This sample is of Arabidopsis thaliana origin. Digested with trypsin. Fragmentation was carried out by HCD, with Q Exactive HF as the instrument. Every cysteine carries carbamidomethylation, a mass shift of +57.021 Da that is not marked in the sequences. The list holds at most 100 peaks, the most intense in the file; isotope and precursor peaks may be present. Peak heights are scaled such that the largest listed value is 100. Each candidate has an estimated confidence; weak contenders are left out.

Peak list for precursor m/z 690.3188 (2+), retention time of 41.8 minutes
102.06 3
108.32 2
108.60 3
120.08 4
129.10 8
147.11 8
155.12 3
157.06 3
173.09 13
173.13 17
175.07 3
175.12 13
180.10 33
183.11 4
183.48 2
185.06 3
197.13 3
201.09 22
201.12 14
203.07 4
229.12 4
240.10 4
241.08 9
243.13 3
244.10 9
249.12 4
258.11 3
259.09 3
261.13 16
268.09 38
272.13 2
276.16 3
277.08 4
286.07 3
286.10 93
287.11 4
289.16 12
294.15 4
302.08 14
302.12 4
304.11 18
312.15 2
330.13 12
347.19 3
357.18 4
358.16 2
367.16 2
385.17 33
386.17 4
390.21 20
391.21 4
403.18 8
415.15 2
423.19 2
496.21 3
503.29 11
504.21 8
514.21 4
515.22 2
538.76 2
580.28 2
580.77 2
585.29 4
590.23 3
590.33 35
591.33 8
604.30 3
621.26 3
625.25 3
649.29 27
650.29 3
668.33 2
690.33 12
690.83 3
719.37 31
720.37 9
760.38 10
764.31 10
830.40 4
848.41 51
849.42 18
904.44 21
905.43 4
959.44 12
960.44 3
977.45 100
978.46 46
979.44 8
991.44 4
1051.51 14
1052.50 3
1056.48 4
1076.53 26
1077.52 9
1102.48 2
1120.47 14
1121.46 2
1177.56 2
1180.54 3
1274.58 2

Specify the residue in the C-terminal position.
R, arginine.

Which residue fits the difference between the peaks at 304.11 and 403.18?
A residue mass of 99.07, that of valine (V), matches the observed gap of 99.07.

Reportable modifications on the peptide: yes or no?
No.

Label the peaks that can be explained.
102.06 (imm E), 173.13 (int. TV-CO), 175.07 (a2), 175.12 (y1), 183.11 (int. TV-H2O), 185.06 (b2-H2O), 201.12 (int. TV), 203.07 (b2), 229.12 (int. VE), 241.08 (int. EE-H2O), 259.09 (int. EE), 272.13 (y2-NH3), 286.10 (b3-H2O), 287.11 (b3-H2O isotope), 289.16 (y2), 304.11 (b3), 358.16 (int. VEE), 385.17 (b4-H2O), 386.17 (b4-H2O isotope), 390.21 (y3), 391.21 (y3 isotope), 403.18 (b4), 503.29 (y4), 514.21 (b5-H2O), 538.76 (y9²⁺), 580.28 (y10-H2O²⁺), 580.77 (y10-NH3²⁺), 590.33 (y5), 591.33 (y5 isotope), 719.37 (y6), 720.37 (y6 isotope), 830.40 (y7-H2O), 848.41 (y7), 849.42 (y7 isotope), 959.44 (y8-H2O), 960.44 (y8-H2O isotope), 977.45 (y8), 978.46 (y8 isotope), 1076.53 (y9), 1077.52 (y9 isotope), 1177.56 (y10)

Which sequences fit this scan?
DSTVEEESLTNR
Certainty: 0.99
Alternatives: none close
Another precursor seems to contribute: LM[Oxidation]ENIDPEEM[Oxidation]K, 2+, precursor 690.80. Ions: 147.11 (y1), 261.13 (b2), 294.15 (y2), 423.19 (y3), 504.21 (b4), 649.29 (y5), 764.31 (y6), 991.44 (y8), 1120.47 (y9)